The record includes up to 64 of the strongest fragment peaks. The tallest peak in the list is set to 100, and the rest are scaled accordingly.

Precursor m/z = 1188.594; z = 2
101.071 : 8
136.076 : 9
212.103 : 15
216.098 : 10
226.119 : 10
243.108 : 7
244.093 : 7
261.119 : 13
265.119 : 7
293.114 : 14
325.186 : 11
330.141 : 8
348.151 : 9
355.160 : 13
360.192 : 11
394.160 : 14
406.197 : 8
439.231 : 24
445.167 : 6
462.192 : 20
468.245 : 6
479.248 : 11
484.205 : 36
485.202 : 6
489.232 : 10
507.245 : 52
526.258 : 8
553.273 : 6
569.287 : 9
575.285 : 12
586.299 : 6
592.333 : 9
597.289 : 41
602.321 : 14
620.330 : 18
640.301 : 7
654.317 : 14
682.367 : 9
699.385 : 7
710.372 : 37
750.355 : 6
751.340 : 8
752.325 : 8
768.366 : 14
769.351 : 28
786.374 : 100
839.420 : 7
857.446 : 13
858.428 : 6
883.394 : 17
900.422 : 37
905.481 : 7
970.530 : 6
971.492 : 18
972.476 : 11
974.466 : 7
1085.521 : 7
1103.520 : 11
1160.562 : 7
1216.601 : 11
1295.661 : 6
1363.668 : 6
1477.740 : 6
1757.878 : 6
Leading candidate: LTYEIPQEEILFNPNINSQN (99%)
PTMs: none; Calculated monoisotopic mass: 2375.1645 Da; Share of listed intensity explained: 82%; Cleavages seen: 11 of 19; Protein: RagB/SusD domain-containing protein (Celly_0666, F0RB99); Measured neutral mass: 2375.173 Da
Marked peaks:
  261.12 y2+
  348.15 y3+
  462.19 y4+
  575.29 y5+
  786.37 y7+
  900.42 y8+
  1160.56 y10+
  507.25 b4+
  620.33 b5+
  974.47 b8+
  1103.52 b9+
  1216.60 b10+
  243.11 y2-H2O+
  244.09 y2-NH3+
  330.14 y3-H2O+
  445.17 y4-NH3+
  768.37 y7-H2O+
  769.35 y7-NH3+
  883.39 y8-NH3+
  360.19 b3-H2O+
  489.23 b4-H2O+
  602.32 b5-H2O+
  1085.52 b9-H2O+
  479.25 a4+
  592.33 a5+
  212.10 NP internal
  216.10 SQ internal
  226.12 PQ internal
  265.12 TY internal
  293.11 YE internal
  325.19 PNI internal
  355.16 PQE internal
  394.16 TYE internal
  406.20 YEI internal
  439.23 NPNI internal
  468.25 EIPQ internal
  484.21 PQEE internal
  526.26 PNINS internal
  597.29 PQEEI internal
  654.32 PNINSQ internal
  710.37 PQEEIL internal
  101.07 Q immonium
  136.08 Y immonium

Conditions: Species in the dataset: Cellulophaga lytica and Pseudosulfitobacter pseudonitzschiae. Recorded for this sample: material: cells from agar colonies; medium: RMAR agar (1.2% agar). The digest was prepared with trypsin. The fragmentation method was HCD, and the measurements were made on Orbitrap Exploris 480.